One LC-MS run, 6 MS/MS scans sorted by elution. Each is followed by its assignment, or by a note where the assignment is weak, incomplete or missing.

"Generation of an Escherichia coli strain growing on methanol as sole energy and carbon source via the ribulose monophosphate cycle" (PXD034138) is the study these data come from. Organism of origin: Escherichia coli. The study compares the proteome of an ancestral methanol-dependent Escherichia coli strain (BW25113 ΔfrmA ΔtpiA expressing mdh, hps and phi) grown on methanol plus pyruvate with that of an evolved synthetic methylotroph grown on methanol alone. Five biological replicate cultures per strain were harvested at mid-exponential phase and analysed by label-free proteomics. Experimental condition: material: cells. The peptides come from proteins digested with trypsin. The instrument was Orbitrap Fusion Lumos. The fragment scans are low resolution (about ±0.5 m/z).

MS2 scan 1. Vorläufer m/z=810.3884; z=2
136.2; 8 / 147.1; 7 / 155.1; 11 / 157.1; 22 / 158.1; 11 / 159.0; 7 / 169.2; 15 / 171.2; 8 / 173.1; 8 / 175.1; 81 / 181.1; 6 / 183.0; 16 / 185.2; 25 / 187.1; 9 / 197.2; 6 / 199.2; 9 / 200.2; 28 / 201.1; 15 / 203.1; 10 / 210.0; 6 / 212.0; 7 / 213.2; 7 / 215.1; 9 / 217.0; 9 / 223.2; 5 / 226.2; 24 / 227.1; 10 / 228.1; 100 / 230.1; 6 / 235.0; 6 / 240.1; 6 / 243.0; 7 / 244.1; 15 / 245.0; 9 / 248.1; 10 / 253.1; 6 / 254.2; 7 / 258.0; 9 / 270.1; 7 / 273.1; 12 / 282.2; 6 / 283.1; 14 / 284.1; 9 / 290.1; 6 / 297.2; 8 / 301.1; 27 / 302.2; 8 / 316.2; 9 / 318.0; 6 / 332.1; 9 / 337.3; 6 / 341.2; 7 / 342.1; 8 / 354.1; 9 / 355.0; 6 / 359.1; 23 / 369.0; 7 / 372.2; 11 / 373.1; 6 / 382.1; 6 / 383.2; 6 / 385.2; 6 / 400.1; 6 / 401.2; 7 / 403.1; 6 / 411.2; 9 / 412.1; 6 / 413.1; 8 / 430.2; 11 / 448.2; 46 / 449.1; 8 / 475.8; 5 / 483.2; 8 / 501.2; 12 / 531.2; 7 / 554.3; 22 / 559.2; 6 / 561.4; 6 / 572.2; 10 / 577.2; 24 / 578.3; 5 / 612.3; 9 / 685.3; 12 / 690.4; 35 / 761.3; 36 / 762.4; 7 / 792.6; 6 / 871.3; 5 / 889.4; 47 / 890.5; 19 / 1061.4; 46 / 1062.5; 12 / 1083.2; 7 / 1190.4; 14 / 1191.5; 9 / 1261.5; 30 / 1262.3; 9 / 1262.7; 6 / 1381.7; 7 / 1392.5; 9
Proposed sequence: (+43.01)-ALMAEGDKAIEGTDR [65%] / another sequence or form [35%]
Marked peaks: 175.1 is y1, 200.2 is a2, 210.0 is b2-H2O, 228.1 is b2, 273.1 is y2-NH3, 290.1 is y2, 341.2 is b3-H2O, 342.1 is b3-NH3, 359.1 is b3, 372.2 is y7-H2O++, 413.1 is b4-NH3, 448.2 is y4, 449.1 is y4 isotope, 559.2 is b5, 577.2 is y5, 578.3 is y5 isotope, 690.4 is y6, 761.3 is y7, 762.4 is y7 isotope, 871.3 is y8-H2O, 889.4 is y8, 890.5 is y8 isotope, 1061.4 is y10, 1062.5 is y10 isotope, 1190.4 is y11, 1191.5 is y11 isotope, 1261.5 is y12, 1262.3 is y12 isotope, 1392.5 is y13

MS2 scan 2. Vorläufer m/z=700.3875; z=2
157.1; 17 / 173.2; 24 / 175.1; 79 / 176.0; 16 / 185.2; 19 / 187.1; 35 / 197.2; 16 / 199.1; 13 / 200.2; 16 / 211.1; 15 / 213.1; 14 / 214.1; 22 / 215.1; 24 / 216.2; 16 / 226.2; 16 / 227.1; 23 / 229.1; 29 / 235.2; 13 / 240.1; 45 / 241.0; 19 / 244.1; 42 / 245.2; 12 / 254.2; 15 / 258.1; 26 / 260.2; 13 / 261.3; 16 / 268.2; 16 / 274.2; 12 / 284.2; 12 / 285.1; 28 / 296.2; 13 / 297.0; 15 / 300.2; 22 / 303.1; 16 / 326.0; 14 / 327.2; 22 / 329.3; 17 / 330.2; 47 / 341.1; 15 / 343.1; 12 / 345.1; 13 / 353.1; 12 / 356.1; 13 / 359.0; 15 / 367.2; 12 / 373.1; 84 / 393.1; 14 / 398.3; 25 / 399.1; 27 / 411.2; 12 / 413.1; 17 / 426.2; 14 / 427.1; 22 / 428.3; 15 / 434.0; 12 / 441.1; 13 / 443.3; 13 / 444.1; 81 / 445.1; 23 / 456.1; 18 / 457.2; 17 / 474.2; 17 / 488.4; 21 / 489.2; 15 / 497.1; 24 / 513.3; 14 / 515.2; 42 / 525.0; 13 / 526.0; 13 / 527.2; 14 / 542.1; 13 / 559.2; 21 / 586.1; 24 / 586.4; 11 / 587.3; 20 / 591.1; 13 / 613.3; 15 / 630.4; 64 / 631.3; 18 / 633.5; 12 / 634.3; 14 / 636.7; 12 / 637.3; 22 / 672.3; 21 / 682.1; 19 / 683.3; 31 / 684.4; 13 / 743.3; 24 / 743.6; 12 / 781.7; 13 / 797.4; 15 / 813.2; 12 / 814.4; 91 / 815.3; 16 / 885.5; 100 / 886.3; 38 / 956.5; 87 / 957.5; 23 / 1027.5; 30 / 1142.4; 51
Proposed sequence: (+43.01)-TLDAAAALAAANKR [85%] / another sequence or form [15%]
Intensity explained: 45%
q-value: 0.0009
Order not shown by the fragments: T1-L2, A7-L8, A11-N12
Marked peaks: 157.1 is y1-H2O, 175.1 is y1, 240.1 is b2-H2O, 258.1 is b2, 303.1 is y2, 345.1 is a3, 373.1 is b3, 426.2 is b4-H2O, 444.1 is b4, 445.1 is b4 isotope, 488.4 is y4, 497.1 is b5-H2O, 515.2 is b5, 559.2 is y5, 613.3 is y6-NH3 or b13++, 630.4 is y6, 631.3 is y6 isotope, 797.4 is y8-NH3, 814.4 is y8, 815.3 is y8 isotope, 885.5 is y9, 886.3 is y9 isotope, 956.5 is y10, 957.5 is y10 isotope, 1027.5 is y11, 1142.4 is y12

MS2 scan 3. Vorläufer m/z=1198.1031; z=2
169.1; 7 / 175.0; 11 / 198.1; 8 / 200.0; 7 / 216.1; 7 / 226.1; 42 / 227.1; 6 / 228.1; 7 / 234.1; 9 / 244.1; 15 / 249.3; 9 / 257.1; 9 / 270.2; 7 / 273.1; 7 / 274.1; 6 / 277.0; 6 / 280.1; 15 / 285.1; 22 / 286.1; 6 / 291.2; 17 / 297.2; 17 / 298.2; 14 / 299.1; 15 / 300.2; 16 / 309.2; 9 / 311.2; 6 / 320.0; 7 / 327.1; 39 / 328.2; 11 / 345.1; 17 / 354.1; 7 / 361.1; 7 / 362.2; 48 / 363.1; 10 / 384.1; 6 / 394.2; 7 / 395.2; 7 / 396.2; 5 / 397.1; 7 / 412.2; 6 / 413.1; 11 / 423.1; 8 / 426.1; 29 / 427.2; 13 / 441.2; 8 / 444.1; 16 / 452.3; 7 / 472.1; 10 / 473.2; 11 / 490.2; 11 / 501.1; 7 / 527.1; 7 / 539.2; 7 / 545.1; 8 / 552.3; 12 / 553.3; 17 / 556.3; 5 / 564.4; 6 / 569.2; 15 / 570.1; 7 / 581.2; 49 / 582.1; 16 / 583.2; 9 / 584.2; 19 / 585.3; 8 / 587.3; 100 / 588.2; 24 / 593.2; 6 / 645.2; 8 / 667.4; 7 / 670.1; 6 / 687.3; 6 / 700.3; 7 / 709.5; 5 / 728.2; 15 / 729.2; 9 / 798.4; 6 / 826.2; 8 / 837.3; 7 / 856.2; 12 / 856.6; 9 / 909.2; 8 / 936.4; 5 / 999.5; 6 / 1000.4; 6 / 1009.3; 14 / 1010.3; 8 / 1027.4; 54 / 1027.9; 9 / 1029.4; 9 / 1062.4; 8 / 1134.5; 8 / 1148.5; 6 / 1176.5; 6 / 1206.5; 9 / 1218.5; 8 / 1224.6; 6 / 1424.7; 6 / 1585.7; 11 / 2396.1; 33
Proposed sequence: (+27.99)-SQTVHFQGNPVTVANSIPQAGSK [90%]
Intensity explained: 51%
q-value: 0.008
Order not shown by the fragments: S1-Q2, G8-N9, P10-I17, S22-K23
Marked peaks: 226.1 is b2-H2O, 234.1 is y2, 244.1 is b2, 273.1 is y3-H2O, 291.2 is y3, 327.1 is b3-H2O, 345.1 is b3, 362.2 is y4, 363.1 is y4 isotope, 426.1 is b4-H2O, 444.1 is b4, 472.1 is y5-H2O, 473.2 is y5-NH3, 490.2 is y5, 553.3 is a5, 564.4 is b5-NH3, 569.2 is y6-H2O, 570.1 is y6-H2O isotope, 581.2 is b5, 582.1 is b5 isotope, 587.3 is y6, 588.2 is y6 isotope, 728.2 is b6, 729.2 is b6 isotope, 856.2 is b7, 999.5 is a9, 1009.3 is b9-H2O, 1027.4 is b9, 1206.5 is b11-NH3

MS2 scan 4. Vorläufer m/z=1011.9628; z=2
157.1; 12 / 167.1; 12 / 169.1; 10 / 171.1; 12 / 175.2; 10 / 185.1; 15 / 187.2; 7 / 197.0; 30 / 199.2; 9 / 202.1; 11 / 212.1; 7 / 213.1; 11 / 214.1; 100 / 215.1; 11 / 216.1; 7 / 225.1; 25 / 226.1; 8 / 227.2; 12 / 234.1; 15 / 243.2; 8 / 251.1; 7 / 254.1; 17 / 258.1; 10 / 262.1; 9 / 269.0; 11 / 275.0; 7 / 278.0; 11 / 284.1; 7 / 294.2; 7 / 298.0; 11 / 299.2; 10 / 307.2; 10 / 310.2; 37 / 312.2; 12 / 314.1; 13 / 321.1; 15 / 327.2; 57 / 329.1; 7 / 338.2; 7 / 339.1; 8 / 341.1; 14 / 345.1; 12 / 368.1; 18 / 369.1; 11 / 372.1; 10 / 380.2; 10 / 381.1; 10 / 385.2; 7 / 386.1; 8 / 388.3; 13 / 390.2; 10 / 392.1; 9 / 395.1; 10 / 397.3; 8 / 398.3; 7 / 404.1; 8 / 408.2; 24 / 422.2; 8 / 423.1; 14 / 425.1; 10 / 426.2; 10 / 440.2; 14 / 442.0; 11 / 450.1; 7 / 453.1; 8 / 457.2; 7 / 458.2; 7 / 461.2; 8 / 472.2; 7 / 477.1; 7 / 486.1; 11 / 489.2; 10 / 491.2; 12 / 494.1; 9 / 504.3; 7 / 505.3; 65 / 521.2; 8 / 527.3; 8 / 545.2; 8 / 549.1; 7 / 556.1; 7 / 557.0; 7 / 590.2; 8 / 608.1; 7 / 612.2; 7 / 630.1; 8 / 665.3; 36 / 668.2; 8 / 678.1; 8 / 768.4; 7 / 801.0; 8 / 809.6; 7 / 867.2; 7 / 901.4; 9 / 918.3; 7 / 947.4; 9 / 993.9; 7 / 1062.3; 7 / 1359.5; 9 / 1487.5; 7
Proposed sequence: (+43.01)-VALLSHSNFGSSDC(+57.02)PSSSK [85%] / another sequence or form [15%]
Intensity explained: 33%
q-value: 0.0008
Order not shown by the fragments: V1-A2, S7-S11, S12-D13, S18-K19
Marked peaks: 214.1 is b2, 234.1 is y2, 310.2 is b3-NH3, 321.1 is y3, 327.2 is b3, 390.2 is y4-H2O, 408.2 is y4, 422.2 is b4-H2O, 440.2 is b4, 505.3 is y5, 527.3 is b5, 665.3 is y6, 867.2 is y8, 1359.5 is y13

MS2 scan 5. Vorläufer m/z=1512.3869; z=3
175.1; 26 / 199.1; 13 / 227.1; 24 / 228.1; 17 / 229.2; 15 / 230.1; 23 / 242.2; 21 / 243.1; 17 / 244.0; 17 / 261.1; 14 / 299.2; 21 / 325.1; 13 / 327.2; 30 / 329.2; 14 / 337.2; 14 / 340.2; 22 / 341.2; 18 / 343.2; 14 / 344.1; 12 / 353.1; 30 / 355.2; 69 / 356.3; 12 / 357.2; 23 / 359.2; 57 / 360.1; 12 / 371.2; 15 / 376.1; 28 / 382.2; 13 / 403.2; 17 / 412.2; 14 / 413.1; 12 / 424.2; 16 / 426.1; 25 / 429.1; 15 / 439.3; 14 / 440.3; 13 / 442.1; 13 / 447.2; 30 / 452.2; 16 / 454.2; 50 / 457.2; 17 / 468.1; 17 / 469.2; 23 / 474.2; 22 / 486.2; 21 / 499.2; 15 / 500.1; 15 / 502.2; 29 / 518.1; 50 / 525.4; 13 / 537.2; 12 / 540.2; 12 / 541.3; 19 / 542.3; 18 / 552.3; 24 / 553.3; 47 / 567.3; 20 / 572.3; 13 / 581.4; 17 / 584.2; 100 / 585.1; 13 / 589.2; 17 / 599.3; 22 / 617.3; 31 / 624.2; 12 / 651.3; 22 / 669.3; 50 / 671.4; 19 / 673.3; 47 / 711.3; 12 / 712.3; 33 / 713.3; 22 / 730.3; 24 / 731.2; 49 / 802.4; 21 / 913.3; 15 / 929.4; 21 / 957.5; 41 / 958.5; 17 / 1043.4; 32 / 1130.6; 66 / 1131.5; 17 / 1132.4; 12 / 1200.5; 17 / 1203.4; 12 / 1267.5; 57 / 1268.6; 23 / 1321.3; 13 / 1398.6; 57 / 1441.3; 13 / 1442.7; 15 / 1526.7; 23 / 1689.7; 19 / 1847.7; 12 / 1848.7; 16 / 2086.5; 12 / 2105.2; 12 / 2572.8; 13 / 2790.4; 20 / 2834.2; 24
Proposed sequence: AAMEDVLKVQDQNQIPELNVYQC(+57.02)GTYQMHSLQEAQDIAR with an M+1 precursor [98%]
Intensity explained: 35%
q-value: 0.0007
Order not shown by the fragments: A1-E4, K8-V9, Q10-D11, Q12-N13, Q14-C23, G24-T25, L31-Q32, A34-Q35, I37-A38
Marked peaks: 175.1 is y1, 337.2 is y6++, 359.2 is y3, 360.1 is y3 isotope, 403.2 is b4, 457.2 is y4-NH3, 474.2 is y4, 500.1 is b5-H2O, 518.1 is b5, 599.3 is b6-H2O, 617.3 is b6, 673.3 is y6, 712.3 is b7-H2O, 730.3 is b7, 802.4 is y7, 957.5 is b9, 958.5 is b9 isotope, 1043.4 is y9, 1130.6 is y10, 1131.5 is y10 isotope, 1200.5 is b11, 1267.5 is y11, 1268.6 is y11 isotope, 1398.6 is y12, 1442.7 is b13, 1526.7 is y13, 1689.7 is y14, 1847.7 is y16, 1848.7 is y16 isotope

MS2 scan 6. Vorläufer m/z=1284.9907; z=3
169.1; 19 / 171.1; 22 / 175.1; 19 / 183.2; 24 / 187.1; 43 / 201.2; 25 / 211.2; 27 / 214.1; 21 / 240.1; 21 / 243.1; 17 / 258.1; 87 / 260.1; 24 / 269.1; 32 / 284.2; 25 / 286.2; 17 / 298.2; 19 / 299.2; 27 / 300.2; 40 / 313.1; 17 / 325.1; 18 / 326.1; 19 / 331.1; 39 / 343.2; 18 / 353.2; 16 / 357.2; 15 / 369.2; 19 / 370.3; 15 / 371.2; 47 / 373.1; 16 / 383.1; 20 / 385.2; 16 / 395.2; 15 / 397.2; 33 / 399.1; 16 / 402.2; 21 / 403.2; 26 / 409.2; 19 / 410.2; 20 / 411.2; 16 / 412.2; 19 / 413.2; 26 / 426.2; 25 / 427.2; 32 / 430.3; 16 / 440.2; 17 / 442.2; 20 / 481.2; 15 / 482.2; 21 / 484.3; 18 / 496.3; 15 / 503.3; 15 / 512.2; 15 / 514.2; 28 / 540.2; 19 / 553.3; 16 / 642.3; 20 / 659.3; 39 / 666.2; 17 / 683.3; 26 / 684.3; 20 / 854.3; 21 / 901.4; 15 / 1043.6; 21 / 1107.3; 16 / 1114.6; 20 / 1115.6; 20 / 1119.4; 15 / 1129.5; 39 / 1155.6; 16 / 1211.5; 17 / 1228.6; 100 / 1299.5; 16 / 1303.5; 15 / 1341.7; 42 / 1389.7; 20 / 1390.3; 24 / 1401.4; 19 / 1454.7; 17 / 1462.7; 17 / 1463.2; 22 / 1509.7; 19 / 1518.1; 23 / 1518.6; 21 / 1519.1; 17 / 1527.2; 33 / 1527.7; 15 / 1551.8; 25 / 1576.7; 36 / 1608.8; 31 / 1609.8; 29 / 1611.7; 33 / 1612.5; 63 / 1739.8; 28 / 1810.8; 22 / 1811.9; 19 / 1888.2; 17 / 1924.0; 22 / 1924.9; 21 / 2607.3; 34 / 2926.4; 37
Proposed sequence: LGEAMQAVQFGNPAERNDIAMGPLINAAALERVEQK with an M+1 precursor [85%] / LGEAMQAVQFGN(+0.98)PAERNDIAMGPLINAAALERVEQK [5%] / LGEAMQAVQFGNPAERN(+0.98)DIAMGPLINAAALERVEQK [5%]
The extra dalton could be deamidation or an isotope peak.
Intensity explained: 34%
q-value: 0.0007
Order not shown by the fragments: L1-G2, M5-Q6, G11-D18, L30-E31, V33-K36
Marked peaks under the best match: 171.1 is b2, 300.2 is b3, 353.2 is b4-H2O, 371.2 is b4, 503.3 is y4, 642.3 is y5-NH3 or y18+++, 659.3 is y5, 683.3 is b7-H2O, 901.4 is y7, 1043.6 is y9, 1114.6 is y10, 1211.5 is y11-NH3, 1228.6 is y11, 1303.5 is y24++ or b25-H2O++, 1341.7 is y12, 1389.7 is y26++, 1454.7 is y13, 1463.2 is y27++, 1527.2 is y28++, 1551.8 is y14, 1576.7 is y29++, 1608.8 is y15, 1609.8 is y15 isotope, 1611.7 is y30++, 1739.8 is y16, 1810.8 is y17, 1811.9 is y17 isotope, 1924.0 is y18, 1924.9 is y18 isotope